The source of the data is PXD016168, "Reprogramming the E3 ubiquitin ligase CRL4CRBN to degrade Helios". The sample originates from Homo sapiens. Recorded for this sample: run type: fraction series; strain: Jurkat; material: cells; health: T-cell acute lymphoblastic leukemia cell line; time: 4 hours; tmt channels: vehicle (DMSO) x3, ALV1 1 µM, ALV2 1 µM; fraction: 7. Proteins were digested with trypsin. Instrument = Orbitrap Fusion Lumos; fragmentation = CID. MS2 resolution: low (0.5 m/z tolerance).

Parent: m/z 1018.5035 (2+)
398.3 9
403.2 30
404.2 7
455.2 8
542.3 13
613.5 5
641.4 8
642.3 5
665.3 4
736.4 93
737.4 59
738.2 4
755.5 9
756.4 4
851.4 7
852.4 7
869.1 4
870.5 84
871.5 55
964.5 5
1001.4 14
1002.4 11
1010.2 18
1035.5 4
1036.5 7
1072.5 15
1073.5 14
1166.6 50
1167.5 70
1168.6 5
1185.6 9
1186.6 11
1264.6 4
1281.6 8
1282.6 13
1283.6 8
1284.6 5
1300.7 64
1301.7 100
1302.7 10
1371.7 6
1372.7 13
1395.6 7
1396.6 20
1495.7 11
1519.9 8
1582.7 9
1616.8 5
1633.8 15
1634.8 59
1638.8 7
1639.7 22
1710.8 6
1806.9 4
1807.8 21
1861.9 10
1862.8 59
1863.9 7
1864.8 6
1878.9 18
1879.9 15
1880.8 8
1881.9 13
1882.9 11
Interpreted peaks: 398.3 b2; 403.2 y3; 404.2 y3 iso1; 455.2 b3; 542.3 b4; 613.5 a5; 641.4 b5; 665.3 y5; 736.4 y6; 755.5 b6; 756.4 b6 iso1; 851.4 y7; 870.5 b7; 871.5 b7 iso1; 964.5 y8; 1001.4 b8; 1002.4 b8 iso1; 1035.5 y9; 1072.5 b9; 1166.6 y10; 1167.5 b10-18; 1185.6 b10; 1264.6 y11-17; 1281.6 y11; 1282.6 b11-18; 1300.7 b11; 1371.7 b12; 1395.6 y12; 1616.8 b14-17; 1633.8 b14; 1638.8 y15; 1861.9 b16
Suggested sequence: [+229.1629]-PAGSVNDMALDAFDLDR
Certainty: 99%
Elemental formula: C84[13C]4H139N22[15N]O30S
Bonds covered: 13 of 16
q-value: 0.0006
From protein: Ena/VASP-like protein (EVL, Q9UI08)
Residues: 366-382
Taxon: Homo sapiens
Neutral mass: 2034.992 Da